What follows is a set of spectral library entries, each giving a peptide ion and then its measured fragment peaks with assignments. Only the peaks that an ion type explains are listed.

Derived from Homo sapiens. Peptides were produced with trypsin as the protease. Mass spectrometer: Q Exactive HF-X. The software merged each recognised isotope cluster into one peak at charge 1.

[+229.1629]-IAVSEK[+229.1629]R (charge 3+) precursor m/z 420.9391
(102.055 0.032) <immonium E>;
(112.087 0.060) <immonium R-NH3>;
(158.093 0.073) <y1-NH3>;
(175.119 0.375) <y1>;
(230.170 1.000) <tag ion>;
(315.259 0.066) <a1>;
(343.254 0.142) <b1>;
(414.292 0.257) <b2>;
(513.360 0.077) <b3>;
(515.351 0.042) <y2-NH3>;
(532.377 0.898) <y2>;
(600.390 0.053) <b4>;
(644.394 0.022) <y3-NH3>;
(701.440 0.026) <a5>;
(729.435 0.059) <b5>;
(731.424 0.041) <y4-NH3>;
(748.455 0.026) <y4>;
(900.546 0.056) <y6-H2O>;
(901.532 0.026) <y6-NH3>;
(918.557 0.116) <y6>;
(1058.698 0.042) <a6>;
(1086.693 0.033) <b6>;
(1260.804 0.596) <precursor>
Certainty: 0.98

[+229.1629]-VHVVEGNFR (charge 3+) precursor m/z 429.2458
(102.055 0.053) <immonium E>;
(110.071 0.553) <immonium H>;
(112.087 0.070) <immonium R-NH3>;
(120.081 0.136) <immonium F>;
(157.108 0.017) <y1-H2O>;
(158.092 0.119) <y1-NH3>;
(171.149 0.058) <internal VV-CO>;
(172.072 0.025) <internal GN>;
(175.119 0.360) <y1>;
(199.144 0.016) <internal VV>;
(201.123 0.058) <internal VE-CO>;
(229.118 0.053) <internal VE>;
(230.170 0.513) <tag ion>;
(233.652 0.228) <b2(2+)>;
(301.244 0.164) <a1>;
(305.161 0.072) <y2-NH3>;
(322.187 0.038) <y2>;
(329.239 0.539) <b1>;
(419.204 0.041) <y3-NH3>;
(438.303 0.154) <a2>;
(466.298 1.000) <b2>;
(476.225 0.038) <y4-NH3>;
(493.252 0.263) <y4>;
(537.372 0.073) <a3>;
(565.367 0.039) <b3>;
(604.285 0.047) <y5-H2O>;
(605.269 0.019) <y5-NH3>;
(622.295 0.373) <y5>;
(721.363 0.263) <y6>;
(820.432 0.030) <y7>
Certainty: 0.99

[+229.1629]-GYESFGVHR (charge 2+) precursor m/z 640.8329
(110.071 0.525) <immonium H>;
(112.087 0.025) <immonium R-NH3>;
(120.081 0.024) <immonium F>;
(136.076 0.196) <immonium Y>;
(157.108 0.017) <y1-H2O>;
(158.092 0.060) <y1-NH3>;
(175.119 0.441) <y1>;
(230.170 0.378) <tag ion>;
(287.191 0.042) <b1>;
(295.151 0.099) <y2-NH3>;
(312.178 0.019) <y2>;
(422.260 0.025) <a2>;
(450.255 0.025) <b2>;
(468.267 0.019) <y4>;
(551.302 0.022) <a3>;
(553.775 0.011) <b8(2+)>;
(579.297 0.084) <b3>;
(598.312 0.029) <y5-NH3>;
(615.336 0.013) <y5>;
(631.827 0.029) <precursor-H2O(2+)>;
(632.321 0.062) <precursor-NH3(2+)>;
(648.319 0.015) <b4-H2O>;
(666.331 0.088) <b4>;
(702.366 0.060) <y6>;
(785.403 0.025) <a5>;
(813.396 0.037) <b5>;
(831.407 0.026) <y7>;
(870.419 0.310) <b6>;
(941.494 0.109) <a7>;
(969.488 0.138) <b7>;
(994.473 0.026) <y8>;
(1280.657 1.000) <precursor>
Certainty: 0.99